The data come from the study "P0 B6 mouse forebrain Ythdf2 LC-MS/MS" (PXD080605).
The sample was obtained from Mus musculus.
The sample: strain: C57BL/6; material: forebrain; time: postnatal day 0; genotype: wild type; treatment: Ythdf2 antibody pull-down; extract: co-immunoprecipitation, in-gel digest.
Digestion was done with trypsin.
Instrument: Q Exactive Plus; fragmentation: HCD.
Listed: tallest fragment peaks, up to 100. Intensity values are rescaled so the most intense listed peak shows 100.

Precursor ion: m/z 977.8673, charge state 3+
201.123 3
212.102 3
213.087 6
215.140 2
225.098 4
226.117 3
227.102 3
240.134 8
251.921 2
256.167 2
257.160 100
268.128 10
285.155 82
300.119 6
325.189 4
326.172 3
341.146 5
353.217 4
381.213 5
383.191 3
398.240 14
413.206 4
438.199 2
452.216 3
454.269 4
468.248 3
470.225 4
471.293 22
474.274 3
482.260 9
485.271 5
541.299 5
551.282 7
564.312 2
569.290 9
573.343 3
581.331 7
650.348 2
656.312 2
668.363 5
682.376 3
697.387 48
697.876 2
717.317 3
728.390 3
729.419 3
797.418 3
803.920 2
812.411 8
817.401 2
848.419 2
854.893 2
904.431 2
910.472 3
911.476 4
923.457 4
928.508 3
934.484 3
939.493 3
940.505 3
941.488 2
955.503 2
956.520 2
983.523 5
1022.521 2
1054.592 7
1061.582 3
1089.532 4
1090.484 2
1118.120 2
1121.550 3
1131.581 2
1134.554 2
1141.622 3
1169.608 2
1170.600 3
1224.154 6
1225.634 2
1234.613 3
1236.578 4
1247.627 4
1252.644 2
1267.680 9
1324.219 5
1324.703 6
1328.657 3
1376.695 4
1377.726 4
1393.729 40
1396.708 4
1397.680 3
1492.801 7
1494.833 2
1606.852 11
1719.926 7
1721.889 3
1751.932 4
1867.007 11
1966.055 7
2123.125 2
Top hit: [Carbamidomethyl]-NLISPDLGVVFLNVPENLKDPEPNIK
Est. probability: 60%
Lower-ranked matches: anything else [40%]
Observed mass: 2930.580 Da
Peak annotations:
257.160	a2
285.155	b2
697.387	y6
1393.729	y12
471.293	y4
398.240	b3
1867.007	y16
1606.852	y14
268.128	b2-NH3
482.260	int PDLGV
1267.680	y23 2+
812.411	y7
1719.926	y15
1966.055	y17
551.282	int PEPNI
1492.801	y13
581.331	int PDLGVV
300.119	int SPD
213.087	int PD
1224.154	y22 2+
485.271	b4
341.146	int PEN
983.523	y17 2+
381.213	b3-NH3
1324.219	y24 2+
454.269	y4-NH3
470.225	int KDPE
1376.695	y12-NH3
413.206	int ISPD
325.189	int PNI
227.102	int PE
940.505	y8
383.191	int PDLG
468.248	b4-NH3
474.274	int VFLN
326.172	int PDL
201.123	int IS
1061.582	y19 2+
212.102	int PN
256.167	int GVV
564.312	b5-H2O
438.199	int PEPN
803.920	y14 2+